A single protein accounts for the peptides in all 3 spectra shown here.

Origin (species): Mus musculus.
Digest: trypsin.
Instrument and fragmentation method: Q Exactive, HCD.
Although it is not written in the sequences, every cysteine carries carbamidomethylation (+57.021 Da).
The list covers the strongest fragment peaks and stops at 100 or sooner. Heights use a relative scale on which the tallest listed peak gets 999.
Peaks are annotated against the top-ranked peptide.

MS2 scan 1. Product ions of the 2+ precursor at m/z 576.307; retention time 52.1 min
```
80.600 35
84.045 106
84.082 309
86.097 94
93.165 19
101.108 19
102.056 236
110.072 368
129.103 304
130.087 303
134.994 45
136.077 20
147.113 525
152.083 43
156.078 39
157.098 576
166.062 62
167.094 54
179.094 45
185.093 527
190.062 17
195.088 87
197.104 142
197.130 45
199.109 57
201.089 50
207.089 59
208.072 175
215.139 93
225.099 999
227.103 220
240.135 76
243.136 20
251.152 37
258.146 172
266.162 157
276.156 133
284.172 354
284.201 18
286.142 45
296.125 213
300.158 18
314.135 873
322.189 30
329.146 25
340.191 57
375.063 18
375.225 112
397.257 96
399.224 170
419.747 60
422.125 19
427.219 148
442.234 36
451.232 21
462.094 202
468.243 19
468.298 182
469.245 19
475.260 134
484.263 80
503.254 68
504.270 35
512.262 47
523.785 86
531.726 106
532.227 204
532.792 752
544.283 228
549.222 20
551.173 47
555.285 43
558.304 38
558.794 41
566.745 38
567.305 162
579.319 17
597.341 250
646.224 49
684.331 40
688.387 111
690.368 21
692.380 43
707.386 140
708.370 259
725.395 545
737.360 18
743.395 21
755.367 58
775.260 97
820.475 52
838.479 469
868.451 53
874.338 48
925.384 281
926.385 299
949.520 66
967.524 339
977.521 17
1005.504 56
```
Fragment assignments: 147.113 = y1; 284.172 = y2; 397.257 = y3; 468.298 = y4; 597.341 = y5; 725.395 = y6; 838.479 = y7; 419.747 = y7++; 967.524 = y8; 484.263 = y8++; 532.792 = y9++; 185.093 = b2; 314.135 = b3; 427.219 = b4; 555.285 = b5; 755.367 = b7; 868.451 = b8; 1005.504 = b9; 503.254 = b9++; 129.103 = y1-H2O; 130.087 = y1-NH3; 266.162 = y2-H2O; 707.386 = y6-H2O; 708.370 = y6-NH3; 820.475 = y7-H2O; 949.520 = y8-H2O; 475.260 = y8-H2O++; 523.785 = y9-H2O++; 296.125 = b3-H2O; 157.098 = a2; 286.142 = a3; 399.224 = a4; 567.305 = p-H2O++; 199.109 = int PE-CO; 201.089 = int EA; 215.139 = int EI-CO; 227.103 = int PE; 243.136 = int EI; 251.152 = int LH; 322.189 = int ALH; 329.146 = int QEA; 442.234 = int IQEA; 451.232 = int EALH; 468.243 = int PEIQ; 84.045 = immonium E-H2O; 84.082 = immonium K-NH3; 86.097 = immonium L/I; 101.108 = immonium K; 102.056 = immonium E; 110.072 = immonium H
Sequence: SPEIQEALHK (confident)

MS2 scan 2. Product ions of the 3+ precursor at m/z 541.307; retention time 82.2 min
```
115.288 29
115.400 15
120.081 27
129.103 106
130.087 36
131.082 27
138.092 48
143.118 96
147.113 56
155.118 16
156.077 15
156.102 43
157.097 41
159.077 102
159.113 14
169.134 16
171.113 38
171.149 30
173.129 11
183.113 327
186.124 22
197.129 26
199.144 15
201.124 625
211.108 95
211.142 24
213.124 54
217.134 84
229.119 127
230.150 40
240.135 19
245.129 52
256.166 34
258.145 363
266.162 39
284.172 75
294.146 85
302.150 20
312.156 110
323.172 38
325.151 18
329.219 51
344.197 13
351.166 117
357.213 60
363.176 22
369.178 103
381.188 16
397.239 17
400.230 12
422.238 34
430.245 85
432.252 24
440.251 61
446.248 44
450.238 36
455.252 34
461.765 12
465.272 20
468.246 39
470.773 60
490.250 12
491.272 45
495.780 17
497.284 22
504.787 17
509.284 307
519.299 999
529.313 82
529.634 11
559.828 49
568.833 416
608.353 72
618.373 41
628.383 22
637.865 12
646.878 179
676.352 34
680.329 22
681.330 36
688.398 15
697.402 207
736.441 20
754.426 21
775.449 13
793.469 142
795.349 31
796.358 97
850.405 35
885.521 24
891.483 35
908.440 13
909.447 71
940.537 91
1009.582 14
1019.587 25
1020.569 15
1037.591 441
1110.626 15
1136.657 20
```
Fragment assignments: 147.113 = y1; 284.172 = y2; 509.284 = y4; 608.353 = y5; 736.441 = y6; 793.469 = y7; 397.239 = y7++; 940.537 = y8; 470.773 = y8++; 1037.591 = y9; 519.299 = y9++; 1136.657 = y10; 568.833 = y10++; 618.373 = y11++; 646.878 = y12++; 697.402 = y13++; 465.272 = y13+++; 229.119 = b2; 129.103 = y1-H2O; 130.087 = y1-NH3; 266.162 = y2-H2O; 491.272 = y4-H2O; 1020.569 = y9-NH3; 688.398 = y13-H2O++; 211.108 = b2-H2O; 312.156 = b3-H2O; 369.178 = b4-H2O; 468.246 = b5-H2O; 201.124 = a2; 131.082 = int TG-CO; 157.097 = int GV; 159.077 = int TG; 169.134 = int VP-CO; 171.149 = int VV-CO; 186.124 = int GK; 197.129 = int VP; 199.144 = int VV; 217.134 = int PF-CO; 240.135 = int VTG-H2O; 245.129 = int PF; 256.166 = int GVV; 258.145 = int VTG; 302.150 = int PFG; 344.197 = int VPF; 357.213 = int VTGV; 363.176 = int PQH; 430.245 = int PFGK; 529.313 = int PFGKV; 120.081 = immonium F
Sequence: EVTGVVPFGKVPQHK (confident)

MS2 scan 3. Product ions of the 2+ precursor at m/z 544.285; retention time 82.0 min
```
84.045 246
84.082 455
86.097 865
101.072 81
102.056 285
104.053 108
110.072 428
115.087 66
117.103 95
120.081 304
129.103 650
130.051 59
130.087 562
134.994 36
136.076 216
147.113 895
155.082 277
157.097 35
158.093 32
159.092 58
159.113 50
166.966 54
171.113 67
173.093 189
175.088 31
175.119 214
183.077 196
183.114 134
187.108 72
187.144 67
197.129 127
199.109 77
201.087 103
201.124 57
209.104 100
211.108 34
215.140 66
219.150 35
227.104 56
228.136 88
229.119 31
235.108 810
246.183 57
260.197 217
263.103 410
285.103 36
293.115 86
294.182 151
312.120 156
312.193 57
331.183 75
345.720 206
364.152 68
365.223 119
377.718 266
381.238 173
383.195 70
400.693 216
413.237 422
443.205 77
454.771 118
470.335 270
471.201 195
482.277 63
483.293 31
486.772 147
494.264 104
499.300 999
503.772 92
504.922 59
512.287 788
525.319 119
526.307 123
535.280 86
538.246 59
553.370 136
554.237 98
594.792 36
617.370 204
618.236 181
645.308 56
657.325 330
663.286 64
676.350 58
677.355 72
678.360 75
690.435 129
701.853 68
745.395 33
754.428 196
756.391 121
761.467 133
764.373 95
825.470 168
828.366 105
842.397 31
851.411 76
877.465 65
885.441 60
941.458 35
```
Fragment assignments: 147.113 = y1; 260.197 = y2; 470.335 = y4; 617.370 = y5; 754.428 = y6; 377.718 = y6++; 825.470 = y7; 413.237 = y7++; 486.772 = y8++; 263.103 = b2; 471.201 = b4; 618.236 = b5; 828.366 = b7; 941.458 = b8; 129.103 = y1-H2O; 130.087 = y1-NH3; 553.370 = y5-CH4SO; 690.435 = y6-CH4SO; 345.720 = y6-CH4SO++; 761.467 = y7-CH4SO; 381.238 = y7-CH4SO++; 454.771 = y8-CH4SO++; 554.237 = b5-CH4SO; 764.373 = b7-CH4SO; 877.465 = b8-CH4SO; 235.108 = a2; 443.205 = a4; 512.287 = p-CH4SO++; 535.280 = p-H2O++; 209.104 = int AH; 285.103 = int HM[Oxidation]; 84.082 = immonium K-NH3; 86.097 = immonium L/I; 104.053 = immonium M; 110.072 = immonium H; 120.081 = immonium F
Sequence: DFAHM[Oxidation]PLLK (confident)

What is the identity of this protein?
Sterol 26-hydroxylase, mitochondrial (Cyp27a1, Q9DBG1).

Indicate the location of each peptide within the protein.
SPEIQEALHK (356-365), EVTGVVPFGKVPQHK (366-380), DFAHMPLLK (381-389).

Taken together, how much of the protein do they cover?
6% (34 of 533 residues).